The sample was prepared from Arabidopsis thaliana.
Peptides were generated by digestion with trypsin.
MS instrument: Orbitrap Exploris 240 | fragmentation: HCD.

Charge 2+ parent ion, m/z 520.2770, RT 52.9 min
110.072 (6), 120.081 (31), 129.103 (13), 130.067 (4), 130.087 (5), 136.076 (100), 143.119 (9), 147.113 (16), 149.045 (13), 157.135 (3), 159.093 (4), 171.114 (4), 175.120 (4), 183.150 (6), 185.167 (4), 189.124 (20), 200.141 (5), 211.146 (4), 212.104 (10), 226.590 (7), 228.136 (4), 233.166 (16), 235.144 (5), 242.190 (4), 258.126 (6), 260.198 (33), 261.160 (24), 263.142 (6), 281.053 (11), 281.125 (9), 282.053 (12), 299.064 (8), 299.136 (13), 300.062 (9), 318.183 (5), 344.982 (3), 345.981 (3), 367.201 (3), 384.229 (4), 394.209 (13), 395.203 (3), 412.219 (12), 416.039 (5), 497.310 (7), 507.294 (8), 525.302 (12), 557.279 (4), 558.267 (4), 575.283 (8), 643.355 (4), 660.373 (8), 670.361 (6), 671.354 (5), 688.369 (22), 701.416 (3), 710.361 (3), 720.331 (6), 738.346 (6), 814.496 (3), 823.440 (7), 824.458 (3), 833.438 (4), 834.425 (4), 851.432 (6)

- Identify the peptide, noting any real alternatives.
  LPNSIYYVA (0.99)

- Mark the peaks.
  136.076 Y immonium | 688.369 b_6+ | 189.124 y_2+ | 299.136 internal-PNS | 394.209 b_4-H2O+ | 412.219 b_4+ | 525.302 b_5+ | 281.125 internal-PNS-H2O | 575.283 internal-PNSIY | 660.373 a_6+ | 507.294 b_5-H2O+ | 823.440 a_7+ | 497.310 a_5+ | 851.432 b_7+ | 670.361 b_6-H2O+ | 183.150 a_2+ | 738.346 internal-PNSIYY | 171.114 y_2-H2O+ | 211.146 b_2+

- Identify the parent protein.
  Uncharacterized protein (AXX17_At5g42130, A0A178UIR5), residues 264 to 272; the same sequence is also encoded elsewhere (other genes: 2).